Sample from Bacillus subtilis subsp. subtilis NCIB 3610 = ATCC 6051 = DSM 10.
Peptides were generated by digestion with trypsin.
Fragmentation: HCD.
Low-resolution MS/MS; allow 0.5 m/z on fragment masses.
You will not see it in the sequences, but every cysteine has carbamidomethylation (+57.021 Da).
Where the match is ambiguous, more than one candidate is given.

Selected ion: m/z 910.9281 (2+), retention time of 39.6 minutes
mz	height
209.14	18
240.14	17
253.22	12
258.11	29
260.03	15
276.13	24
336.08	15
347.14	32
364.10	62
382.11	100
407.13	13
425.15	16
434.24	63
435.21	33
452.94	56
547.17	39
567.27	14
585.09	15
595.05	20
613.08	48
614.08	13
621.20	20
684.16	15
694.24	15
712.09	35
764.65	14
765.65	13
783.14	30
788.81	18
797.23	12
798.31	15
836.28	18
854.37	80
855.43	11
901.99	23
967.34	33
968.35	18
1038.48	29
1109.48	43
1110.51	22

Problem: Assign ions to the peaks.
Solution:
y2 276.13
y3 347.14
y4 434.24
y5 547.17
y7 797.23
y8 854.37
y10 1038.48
y11 1109.48
y15(2+) 788.81
b3 382.11
b4 452.94
b5 613.08
b6 712.09
b7 783.14
y2-H2O 258.11
b3-H2O 364.10
b5-H2O 595.05
b6-H2O 694.24
a4 425.15
a5 585.09
a6 684.16
b8-H2O or y8-H2O 836.28
y9 or b9 967.34
p-H2O(2+) 901.99
b5 isotope 614.08
y8 isotope 855.43
y11 isotope 1110.51

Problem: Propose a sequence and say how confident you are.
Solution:
1) EDHACVAALGSYLSAEK [high]

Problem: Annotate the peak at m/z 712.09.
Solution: The m/z 712.09 peak is b6, meaning the first 6 residues (EDHACV), charge 1+.

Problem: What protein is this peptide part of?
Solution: Putative sugar kinase YoaC (yoaC, O34861), residues 328 to 344.

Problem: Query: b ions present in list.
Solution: b3, b4, b5, b6 and b7.

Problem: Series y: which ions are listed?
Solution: y2, y3, y4, y5, y7, y8, y10, y11 and y15.